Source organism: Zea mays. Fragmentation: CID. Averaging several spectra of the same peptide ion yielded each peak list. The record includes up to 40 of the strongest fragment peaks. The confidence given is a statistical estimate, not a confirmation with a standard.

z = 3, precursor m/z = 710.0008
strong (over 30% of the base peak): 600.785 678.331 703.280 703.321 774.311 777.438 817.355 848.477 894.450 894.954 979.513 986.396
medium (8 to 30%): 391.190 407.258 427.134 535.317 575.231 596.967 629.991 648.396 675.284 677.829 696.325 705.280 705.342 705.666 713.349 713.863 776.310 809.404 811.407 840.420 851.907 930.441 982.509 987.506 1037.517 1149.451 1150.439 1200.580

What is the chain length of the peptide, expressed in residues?
17 residues long.

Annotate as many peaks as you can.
{"y(3) +IFK": 407.258, "y(4) +Q": 535.317, "y(5) +L": 648.396, "y(6) +E": 777.438, "y(7) +A": 848.477, "y(8) +M": 979.513, "y(11) 2+ +PDY": 677.829, "y(12) 2+ +A": 713.349, "b(3) +EHC(+57.02)": 427.134, "b(5) +YI": 703.280, "b(6) +A": 774.311, "b(8) +PD": 986.396, "b(9) +Y": 1149.451, "b(9) 2+": 575.231, "a(5)": 675.284, "y(11) 2+ M+1": 678.331, "b(9) M+1": 1150.439}

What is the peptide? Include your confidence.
{"EHC(+57.02)YIAPDYMAELQIFK": "almost certain, 99%"}

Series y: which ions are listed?
y3, y4, y5, y6, y7, y8, y11 and y12.

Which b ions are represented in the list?
b3, b5, b6, b8 and b9.

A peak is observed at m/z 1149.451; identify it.
Ion: b(9). m/z: 1149.451. Corresponds to the first 9 residues (EHCYIAPDY), charge 1+.